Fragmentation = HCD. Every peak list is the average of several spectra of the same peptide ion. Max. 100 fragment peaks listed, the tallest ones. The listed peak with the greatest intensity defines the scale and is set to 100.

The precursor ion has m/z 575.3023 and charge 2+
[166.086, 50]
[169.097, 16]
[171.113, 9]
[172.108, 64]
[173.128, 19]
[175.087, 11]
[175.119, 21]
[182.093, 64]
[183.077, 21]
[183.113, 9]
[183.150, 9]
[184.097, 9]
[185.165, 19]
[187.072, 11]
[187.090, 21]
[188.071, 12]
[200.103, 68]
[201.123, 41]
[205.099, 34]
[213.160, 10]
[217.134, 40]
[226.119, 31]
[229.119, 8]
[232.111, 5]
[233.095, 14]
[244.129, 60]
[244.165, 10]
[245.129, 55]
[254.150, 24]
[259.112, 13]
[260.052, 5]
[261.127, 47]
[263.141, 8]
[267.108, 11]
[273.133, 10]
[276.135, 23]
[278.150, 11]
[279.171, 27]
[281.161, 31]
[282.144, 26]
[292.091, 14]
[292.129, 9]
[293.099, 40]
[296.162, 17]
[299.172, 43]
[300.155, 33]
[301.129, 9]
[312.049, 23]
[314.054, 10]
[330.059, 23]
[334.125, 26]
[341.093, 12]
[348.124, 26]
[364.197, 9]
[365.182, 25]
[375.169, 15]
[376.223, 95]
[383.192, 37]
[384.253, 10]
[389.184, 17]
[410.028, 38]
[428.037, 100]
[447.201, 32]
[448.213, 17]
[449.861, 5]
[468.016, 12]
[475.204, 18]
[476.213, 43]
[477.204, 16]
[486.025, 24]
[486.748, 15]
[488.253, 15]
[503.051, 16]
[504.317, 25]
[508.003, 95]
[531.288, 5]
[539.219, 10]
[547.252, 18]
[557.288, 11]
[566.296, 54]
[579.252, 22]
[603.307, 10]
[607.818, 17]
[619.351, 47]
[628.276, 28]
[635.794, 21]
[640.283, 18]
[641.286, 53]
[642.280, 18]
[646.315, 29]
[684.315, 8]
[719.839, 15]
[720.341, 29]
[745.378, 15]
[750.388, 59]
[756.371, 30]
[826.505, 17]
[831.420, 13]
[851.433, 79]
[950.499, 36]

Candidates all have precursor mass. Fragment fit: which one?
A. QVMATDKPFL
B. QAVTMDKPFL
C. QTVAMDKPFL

B. The counts of b and y ions that match are 4 for A, 9 for B and 5 for C.

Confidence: 0.99
Assignments: a2 172.108 | b2-H2O 182.093 | b2-NH3 183.077 | b2 200.103 | y2 279.171 | b3-H2O 281.161 | b3-NH3 282.144 | b3 299.172 | internal TMD 348.124 | internal MDK 375.169 | y3 376.223 | b4-NH3 383.192 | internal TMDK 476.213 | internal DKPF 488.253 | y4 504.317 | parent-H2O++ 566.296 | y5 619.351 | b6-H2O 628.276 | y6 750.388 | b7-H2O 756.371 | y7 851.433 | y8 950.499